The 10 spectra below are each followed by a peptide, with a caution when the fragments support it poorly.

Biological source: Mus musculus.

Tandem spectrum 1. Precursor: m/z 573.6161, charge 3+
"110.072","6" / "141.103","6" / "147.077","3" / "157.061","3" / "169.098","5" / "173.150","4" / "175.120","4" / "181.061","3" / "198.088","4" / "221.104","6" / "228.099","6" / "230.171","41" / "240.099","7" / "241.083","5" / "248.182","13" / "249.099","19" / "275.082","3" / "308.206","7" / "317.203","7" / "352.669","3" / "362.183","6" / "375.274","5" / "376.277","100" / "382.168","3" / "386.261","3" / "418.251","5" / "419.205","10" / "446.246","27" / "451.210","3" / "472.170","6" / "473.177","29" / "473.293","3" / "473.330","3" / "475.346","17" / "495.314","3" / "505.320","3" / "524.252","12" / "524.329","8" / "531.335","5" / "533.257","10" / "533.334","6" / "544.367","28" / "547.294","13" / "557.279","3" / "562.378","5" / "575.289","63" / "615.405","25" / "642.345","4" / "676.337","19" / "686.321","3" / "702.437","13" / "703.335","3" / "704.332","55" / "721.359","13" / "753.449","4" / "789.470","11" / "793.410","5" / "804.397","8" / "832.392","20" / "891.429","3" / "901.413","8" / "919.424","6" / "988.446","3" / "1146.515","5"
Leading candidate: [TMT6plex]-SEEEQSSAS[Phospho]VK[TMT6plex]
Estimated confidence: near certain, 98%
Alternatives: n/a
Calculated mass: 1717.8177 Da | Bonds covered: 9 of 10
Ions assigned:
230.17	tag ion
308.21	y4-98^2
317.20	b1
376.28	y1
418.25	a2
446.25	b2
475.35	y2
544.37	y3-98
547.29	a3
557.28	b3-18
575.29	b3
615.41	y4-98
642.35	y3
676.34	a4
686.32	b4-18
702.44	y5-98
704.33	b4
789.47	y6-98
804.40	a5
832.39	b5
891.43	a6
901.41	b6-18
919.42	b6
988.45	b7-18
1146.52	b9-98

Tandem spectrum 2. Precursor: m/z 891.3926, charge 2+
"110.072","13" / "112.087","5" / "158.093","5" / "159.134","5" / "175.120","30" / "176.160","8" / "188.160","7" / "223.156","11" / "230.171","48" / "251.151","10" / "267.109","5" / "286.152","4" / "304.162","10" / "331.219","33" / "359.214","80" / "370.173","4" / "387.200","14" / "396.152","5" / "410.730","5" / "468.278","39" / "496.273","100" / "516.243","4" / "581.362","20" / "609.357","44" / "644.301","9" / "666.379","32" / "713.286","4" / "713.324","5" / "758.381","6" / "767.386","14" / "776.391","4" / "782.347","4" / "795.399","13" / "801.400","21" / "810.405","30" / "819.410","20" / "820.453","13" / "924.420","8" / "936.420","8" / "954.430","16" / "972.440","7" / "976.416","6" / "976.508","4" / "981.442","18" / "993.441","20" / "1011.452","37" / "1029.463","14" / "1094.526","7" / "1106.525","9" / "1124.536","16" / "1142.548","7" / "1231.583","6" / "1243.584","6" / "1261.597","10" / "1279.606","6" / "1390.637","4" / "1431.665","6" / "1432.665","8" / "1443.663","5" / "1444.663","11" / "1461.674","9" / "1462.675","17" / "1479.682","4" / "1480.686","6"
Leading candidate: [TMT6plex]-EHLGPGSS[Phospho]QEM[Oxidation]ER
Estimated confidence: toss-up, 55%
Alternatives: [TMT6plex]-EHLGPGS[Phospho]SQEM[Oxidation]ER - toss-up, 45%
Ions assigned for the first candidate:
110.07	H immonium
112.09	R-17 immonium
158.09	y1-17
175.12	y1
223.16	internal HL-28
230.17	tag ion
251.15	internal HL
286.15	y2-18
304.16	y2
331.22	a1
359.21	b1
387.20	y3-64
410.73	b6^2
468.28	a2
496.27	b2
516.24	y4-64
581.36	a3
609.36	b3
644.30	y5-64
666.38	b4
820.45	b6
976.51	b8-98

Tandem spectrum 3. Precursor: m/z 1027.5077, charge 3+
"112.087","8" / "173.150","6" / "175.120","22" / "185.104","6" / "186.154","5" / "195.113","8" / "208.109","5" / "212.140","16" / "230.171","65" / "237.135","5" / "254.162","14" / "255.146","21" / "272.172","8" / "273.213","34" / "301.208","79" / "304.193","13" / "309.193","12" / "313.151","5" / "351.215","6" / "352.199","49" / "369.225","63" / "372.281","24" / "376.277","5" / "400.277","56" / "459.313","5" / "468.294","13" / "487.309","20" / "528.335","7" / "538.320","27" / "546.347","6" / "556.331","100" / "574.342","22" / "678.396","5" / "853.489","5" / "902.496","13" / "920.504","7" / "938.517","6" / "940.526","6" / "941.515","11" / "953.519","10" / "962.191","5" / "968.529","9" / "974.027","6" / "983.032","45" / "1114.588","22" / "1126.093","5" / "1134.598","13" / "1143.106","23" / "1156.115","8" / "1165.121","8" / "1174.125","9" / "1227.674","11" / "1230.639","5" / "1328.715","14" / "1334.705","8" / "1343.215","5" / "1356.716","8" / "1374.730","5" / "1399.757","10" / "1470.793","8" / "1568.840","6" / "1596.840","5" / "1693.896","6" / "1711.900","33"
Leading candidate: [TMT6plex]-AVSS[Phospho]PPTS[Phospho]PRPGSAATISSSASNIVPPR
Estimated confidence: likely, 65%
Alternatives: [TMT6plex]-AVSSPPT[Phospho]S[Phospho]PRPGSAATISSSASNIVPPR - long shot, 20%; [TMT6plex]-AVSSPPTS[Phospho]PRPGS[Phospho]AATISSSASNIVPPR - long shot, 10%
Ions assigned for the first candidate:
112.09	R-17 immonium
175.12	y1
195.11	internal PP
230.17	tag ion
254.16	y2-18
255.15	y2-17
272.17	y2
273.21	a1
301.21	b1
313.15	internal PGSA
351.22	y3-18
352.20	y3-17
369.23	y3
372.28	a2
400.28	b2
459.31	a3
468.29	y4
487.31	b3
556.33	b4-98
678.40	y6-17
853.49	y8
940.53	y9
974.03	y20-18^2
983.03	y20^2
1114.59	y11
1165.12	y24-98^2
1227.67	y12
1328.72	y13
1399.76	y14
1470.79	y15
1596.84	y17-18
1693.90	y18-18
1711.90	y18

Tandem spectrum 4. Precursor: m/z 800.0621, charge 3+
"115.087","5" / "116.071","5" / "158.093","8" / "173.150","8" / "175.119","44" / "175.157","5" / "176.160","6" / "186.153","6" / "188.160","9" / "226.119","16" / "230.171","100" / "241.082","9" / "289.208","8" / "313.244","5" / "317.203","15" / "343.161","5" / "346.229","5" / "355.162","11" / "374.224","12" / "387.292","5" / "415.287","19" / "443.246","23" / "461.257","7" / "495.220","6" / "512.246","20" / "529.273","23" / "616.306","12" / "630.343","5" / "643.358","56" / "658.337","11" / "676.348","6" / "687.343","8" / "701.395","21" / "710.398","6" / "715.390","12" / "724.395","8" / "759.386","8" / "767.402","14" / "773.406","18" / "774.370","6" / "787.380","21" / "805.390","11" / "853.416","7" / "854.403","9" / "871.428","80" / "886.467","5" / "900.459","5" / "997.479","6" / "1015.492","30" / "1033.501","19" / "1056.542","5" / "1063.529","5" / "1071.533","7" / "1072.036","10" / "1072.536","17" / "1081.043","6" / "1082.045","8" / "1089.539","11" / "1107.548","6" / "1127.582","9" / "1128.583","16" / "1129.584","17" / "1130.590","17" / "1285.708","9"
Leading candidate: [TMT6plex]-SGSS[Phospho]QELDGK[TMT6plex]PSASPQER
Estimated confidence: likely, 80%
Alternatives: [TMT6plex]-SGS[Phospho]SQELDGK[TMT6plex]PSASPQER - long shot, 15%
Ions assigned for the first candidate:
158.09	y1-17
175.12	y1
226.12	internal PQ
230.17	tag ion
289.21	a1
317.20	b1
343.16	internal PSAS
346.23	a2
355.16	internal PQE
374.22	b2
387.29	internal GK[TMT6plex]-28
415.29	internal GK[TMT6plex]
443.25	b3-18
461.26	b3
512.25	y4-17
529.27	y4
616.31	y5
643.36	y10^2
658.34	b5-98
687.34	y6
715.39	b10-98^2
767.40	p-98^3
774.37	y7
787.38	b6-98
853.42	y8-18
854.40	y8-17
871.43	y8
886.47	b14-98^2
900.46	b7-98
1015.49	b8-98
1285.71	y10

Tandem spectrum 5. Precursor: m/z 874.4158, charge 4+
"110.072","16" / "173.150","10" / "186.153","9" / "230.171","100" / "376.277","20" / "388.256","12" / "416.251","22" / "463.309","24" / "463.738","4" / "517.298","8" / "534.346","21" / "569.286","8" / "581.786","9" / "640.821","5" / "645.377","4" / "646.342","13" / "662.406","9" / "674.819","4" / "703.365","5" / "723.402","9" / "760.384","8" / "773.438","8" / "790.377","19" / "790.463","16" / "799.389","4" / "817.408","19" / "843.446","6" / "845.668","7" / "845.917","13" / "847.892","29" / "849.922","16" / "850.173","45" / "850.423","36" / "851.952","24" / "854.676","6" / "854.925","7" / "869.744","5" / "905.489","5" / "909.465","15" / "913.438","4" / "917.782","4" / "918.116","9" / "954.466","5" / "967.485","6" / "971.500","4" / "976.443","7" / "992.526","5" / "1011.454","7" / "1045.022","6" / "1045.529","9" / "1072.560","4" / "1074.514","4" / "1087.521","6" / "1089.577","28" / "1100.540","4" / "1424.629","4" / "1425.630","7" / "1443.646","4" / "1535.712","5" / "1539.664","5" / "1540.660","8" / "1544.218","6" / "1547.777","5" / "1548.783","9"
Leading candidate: unknown

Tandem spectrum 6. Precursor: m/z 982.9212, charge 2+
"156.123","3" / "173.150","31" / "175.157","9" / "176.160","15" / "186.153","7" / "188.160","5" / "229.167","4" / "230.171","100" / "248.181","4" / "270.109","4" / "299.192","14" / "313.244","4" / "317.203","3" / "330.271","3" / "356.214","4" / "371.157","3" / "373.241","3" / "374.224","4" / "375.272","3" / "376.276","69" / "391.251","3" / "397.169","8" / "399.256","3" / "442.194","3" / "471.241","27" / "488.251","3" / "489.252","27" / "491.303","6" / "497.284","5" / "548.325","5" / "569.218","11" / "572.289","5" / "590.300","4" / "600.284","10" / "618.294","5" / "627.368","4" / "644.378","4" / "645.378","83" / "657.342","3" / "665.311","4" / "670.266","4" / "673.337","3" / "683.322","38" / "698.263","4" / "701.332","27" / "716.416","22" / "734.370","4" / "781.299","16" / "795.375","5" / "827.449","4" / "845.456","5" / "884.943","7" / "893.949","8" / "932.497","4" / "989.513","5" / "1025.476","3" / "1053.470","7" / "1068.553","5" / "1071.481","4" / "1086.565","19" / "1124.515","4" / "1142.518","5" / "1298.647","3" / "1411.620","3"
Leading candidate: [TMT6plex]-S[Phospho]GDET[Phospho]PGSEAPGDK[TMT6plex]
Estimated confidence: near certain, 99%
Alternatives: n/a
Calculated mass: 1963.8219 Da | Bonds covered: 12 of 13
Ions assigned:
230.17	tag ion
270.11	internal PGD
356.21	b2-98
371.16	internal PGSE
376.28	y1
397.17	b1
442.19	internal PGSEA
471.24	b3-98
491.30	y2
548.33	y3
569.22	b3
600.28	b4-98
627.37	y4-18
645.38	y4
670.27	a4
698.26	b4
716.42	y5
781.30	b5-98
827.45	y6-18
845.46	y6
932.50	y7
989.51	y8
1068.55	y9-18
1086.57	y9
1298.65	y11-98

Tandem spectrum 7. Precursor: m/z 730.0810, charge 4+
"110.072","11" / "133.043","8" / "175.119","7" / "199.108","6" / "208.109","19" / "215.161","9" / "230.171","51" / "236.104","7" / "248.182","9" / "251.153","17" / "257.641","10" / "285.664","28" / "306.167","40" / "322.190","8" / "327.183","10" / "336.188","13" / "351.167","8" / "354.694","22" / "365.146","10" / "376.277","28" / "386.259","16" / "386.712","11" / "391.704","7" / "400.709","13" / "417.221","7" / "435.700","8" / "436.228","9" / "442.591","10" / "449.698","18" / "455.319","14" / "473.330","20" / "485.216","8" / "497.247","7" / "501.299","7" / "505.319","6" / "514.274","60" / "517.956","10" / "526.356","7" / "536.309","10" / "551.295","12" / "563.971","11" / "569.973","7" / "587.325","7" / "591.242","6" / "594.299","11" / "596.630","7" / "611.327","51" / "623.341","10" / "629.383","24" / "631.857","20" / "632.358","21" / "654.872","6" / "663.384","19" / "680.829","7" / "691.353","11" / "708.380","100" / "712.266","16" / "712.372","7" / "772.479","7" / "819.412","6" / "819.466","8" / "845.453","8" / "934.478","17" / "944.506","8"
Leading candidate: [TMT6plex]-RDS[Phospho]TEAPK[TMT6plex]PES[Phospho]S[Phospho]PEPPPGQGR
Estimated confidence: very likely, 90%
Alternatives: [TMT6plex]-RDST[Phospho]EAPK[TMT6plex]PES[Phospho]S[Phospho]PEPPPGQGR - long shot, 10%
Calculated mass: 2916.2863 Da | Bonds covered: 10 of 20
Ions assigned for the first candidate:
175.12	y1
230.17	tag ion
251.15	b2^2
257.64	y5^2
285.66	b3-98^2
306.17	y6^2
336.19	b4-98^2
354.69	y7^2
400.71	b5-98^2
417.22	y4
436.23	b6-98^2
449.70	b5^2
455.32	internal PK[TMT6plex]
485.22	b6^2
497.25	y5-17
501.30	b2
514.27	y5
526.36	internal APK[TMT6plex]
594.30	y6-17
611.33	y6
663.38	b8-98^2
691.35	y7-17
708.38	y7
712.37	b8^2
819.41	y8-18
934.48	y9

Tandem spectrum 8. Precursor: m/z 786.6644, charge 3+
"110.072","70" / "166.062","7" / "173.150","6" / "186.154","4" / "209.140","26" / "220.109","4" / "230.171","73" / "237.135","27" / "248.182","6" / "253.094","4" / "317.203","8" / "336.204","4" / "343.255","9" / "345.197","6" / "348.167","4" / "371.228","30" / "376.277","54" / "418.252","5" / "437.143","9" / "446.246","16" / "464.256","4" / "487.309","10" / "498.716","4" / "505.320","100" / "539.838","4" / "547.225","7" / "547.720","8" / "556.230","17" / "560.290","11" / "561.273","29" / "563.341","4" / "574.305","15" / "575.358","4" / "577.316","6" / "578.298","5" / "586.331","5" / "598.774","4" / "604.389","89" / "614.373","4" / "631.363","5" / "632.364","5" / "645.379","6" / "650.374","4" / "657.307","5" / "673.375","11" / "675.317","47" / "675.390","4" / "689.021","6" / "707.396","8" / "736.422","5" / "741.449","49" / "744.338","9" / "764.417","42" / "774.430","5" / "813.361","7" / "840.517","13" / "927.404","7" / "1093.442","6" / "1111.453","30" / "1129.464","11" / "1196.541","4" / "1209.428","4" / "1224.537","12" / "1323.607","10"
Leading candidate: [TMT6plex]-SENN[Deamidated]S[Phospho]S[Phospho]NS[Phospho]DIVHVEK[TMT6plex]
Estimated confidence: toss-up, 50%
Alternatives: [TMT6plex]-SEN[Deamidated]NS[Phospho]S[Phospho]NS[Phospho]DIVHVEK[TMT6plex] - toss-up, 40%
Ions assigned for the first candidate:
110.07	H immonium
209.14	internal VH-28
230.17	tag ion
237.14	internal VH
317.20	b1
336.20	internal VHV
371.23	y4^2
376.28	y1
418.25	a2
446.25	b2
487.31	y2-18
505.32	y2
560.29	b3
604.39	y3
657.31	b4-18
675.32	b4
741.45	y4
744.34	b5-98
840.52	y5

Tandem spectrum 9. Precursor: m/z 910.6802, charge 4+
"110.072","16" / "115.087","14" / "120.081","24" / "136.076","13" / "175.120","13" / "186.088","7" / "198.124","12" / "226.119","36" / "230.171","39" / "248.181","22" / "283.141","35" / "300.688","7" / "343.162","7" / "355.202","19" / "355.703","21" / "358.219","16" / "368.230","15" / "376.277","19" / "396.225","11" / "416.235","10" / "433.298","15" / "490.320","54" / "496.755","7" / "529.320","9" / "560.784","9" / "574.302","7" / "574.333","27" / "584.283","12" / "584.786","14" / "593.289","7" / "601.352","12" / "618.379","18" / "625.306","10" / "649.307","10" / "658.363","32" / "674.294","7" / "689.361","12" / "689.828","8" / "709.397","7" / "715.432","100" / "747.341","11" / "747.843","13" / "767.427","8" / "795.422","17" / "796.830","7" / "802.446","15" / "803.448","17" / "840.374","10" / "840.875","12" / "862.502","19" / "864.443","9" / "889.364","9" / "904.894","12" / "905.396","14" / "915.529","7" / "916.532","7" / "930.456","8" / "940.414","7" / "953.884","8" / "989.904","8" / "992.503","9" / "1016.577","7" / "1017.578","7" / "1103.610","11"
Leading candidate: [TMT6plex]-GELEHS[Phospho]QQEEDGEEAM[Oxidation]VGTPQGLFPQGGK[TMT6plex] via the M+1 peak
Estimated confidence: near certain, 98%
Alternatives: n/a
Calculated mass: 3637.6649 Da | Bonds covered: 13 of 28
Ions assigned:
110.07	H immonium
120.08	F immonium
186.09	internal QG
198.12	internal PQ-28
226.12	internal PQ
230.17	tag ion
283.14	internal PQG
355.20	internal VGTP
358.22	y5^2
376.28	y1
396.23	internal PQGL
416.24	b2
433.30	y2
490.32	y3
496.76	b7-98^2
529.32	b3
560.78	b8-98^2
601.35	y4-17
618.38	y4
625.31	b9-98^2
658.36	b4
674.29	b9^2
689.83	b10-98^2
715.43	y5
747.34	b11-98^2
747.84	b11-98^2 isotope
767.43	a5
795.42	b5
840.37	b13-98^2
840.88	b13-98^2 isotope
862.50	y6
864.44	b6-98
889.36	b13^2
904.89	b14-98^2
905.40	b14-98^2 isotope
940.41	b15-98^2
953.88	b14^2
992.50	b7-98

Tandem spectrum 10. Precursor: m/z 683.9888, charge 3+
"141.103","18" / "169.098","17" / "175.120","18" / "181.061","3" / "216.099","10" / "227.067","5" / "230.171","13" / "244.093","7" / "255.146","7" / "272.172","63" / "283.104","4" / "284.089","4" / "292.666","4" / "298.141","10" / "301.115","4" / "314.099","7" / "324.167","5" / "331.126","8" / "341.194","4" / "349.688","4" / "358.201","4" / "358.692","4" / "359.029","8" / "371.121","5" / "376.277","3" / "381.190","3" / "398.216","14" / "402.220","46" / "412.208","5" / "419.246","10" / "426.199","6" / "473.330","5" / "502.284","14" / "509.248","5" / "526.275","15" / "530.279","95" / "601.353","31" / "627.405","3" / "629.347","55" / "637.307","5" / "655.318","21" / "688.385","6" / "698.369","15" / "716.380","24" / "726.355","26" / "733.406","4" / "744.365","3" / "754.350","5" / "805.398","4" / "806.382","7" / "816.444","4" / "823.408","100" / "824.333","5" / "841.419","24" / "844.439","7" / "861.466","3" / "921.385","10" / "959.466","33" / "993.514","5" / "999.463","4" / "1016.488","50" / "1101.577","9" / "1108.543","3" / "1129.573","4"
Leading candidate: [TMT6plex]-GDQVSQN[Deamidated]GLPAEQGS[Phospho]PR
Estimated confidence: very likely, 90%
Alternatives: n/a
Calculated mass: 2048.9367 Da | Bonds covered: 11 of 16
Ions assigned:
141.10	internal PA-28
169.10	internal PA
175.12	y1
216.10	internal SQ
230.17	tag ion
244.09	internal DQ
255.15	y2-17
272.17	y2
298.14	internal PAE
301.12	internal QN[Deamidated]G
331.13	internal SQN[Deamidated]
341.19	y3-98
398.22	y4-98
402.22	b2
412.21	y8-98^2
426.20	internal PAEQ
502.28	a3
526.28	y5-98
530.28	b3
601.35	a4
629.35	b4
655.32	y6-98
688.39	a5
698.37	b5-18
716.38	b5
726.36	y7-98
816.44	a6
823.41	y8-98
824.33	y7
844.44	b6
921.39	y8
959.47	b7
993.51	y10-98
999.46	b8-17
1016.49	b8
1101.58	a9
1108.54	y11-98
1129.57	b9